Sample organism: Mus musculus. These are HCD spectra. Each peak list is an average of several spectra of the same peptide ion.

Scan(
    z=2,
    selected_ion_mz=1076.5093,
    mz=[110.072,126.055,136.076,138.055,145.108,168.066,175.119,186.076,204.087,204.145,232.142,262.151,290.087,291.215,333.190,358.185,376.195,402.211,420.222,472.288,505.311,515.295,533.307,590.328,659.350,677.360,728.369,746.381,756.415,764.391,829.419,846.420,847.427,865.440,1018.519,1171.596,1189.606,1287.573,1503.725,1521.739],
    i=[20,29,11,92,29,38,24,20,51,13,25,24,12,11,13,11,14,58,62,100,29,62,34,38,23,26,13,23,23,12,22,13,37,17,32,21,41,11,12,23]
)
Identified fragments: 175.119 (y1+ +R), 262.151 (y2+ +S), 472.288 (y4+ +PI), 1287.573 (y11+), 232.142 (b1+ +(itraq4)-S), 333.190 (b2+ +T), 420.222 (b3+ +S), 533.307 (b4+ +I), 590.328 (b5+ +G), 677.360 (b6+ +S), 764.391 (b7+ +S), 865.440 (b8+ +T), 846.420 (y8-H3PO4+), 1189.606 (y11-H3PO4+), 1521.739 (y15-H3PO4+), 402.211 (b3-H2O+), 515.295 (b4-H2O+), 659.350 (b6-H2O+), 746.381 (b7-H2O+), 847.427 (b8-H2O+), 204.145 (a1+), 505.311 (a4+), 145.108 (whole tag)
Rank 1: (itraq4)-STSIGSSTPVFSMSS(ph)PISR
Confidence: likely
Not ruled out: (itraq4)-STSIGSSTPVFS(ph)MSSPISR - long shot; (itraq4)-STSIGSSTPVFSMS(ph)SPISR - long shot
The doubt is over which residue is modified.
Taxon: Mus musculus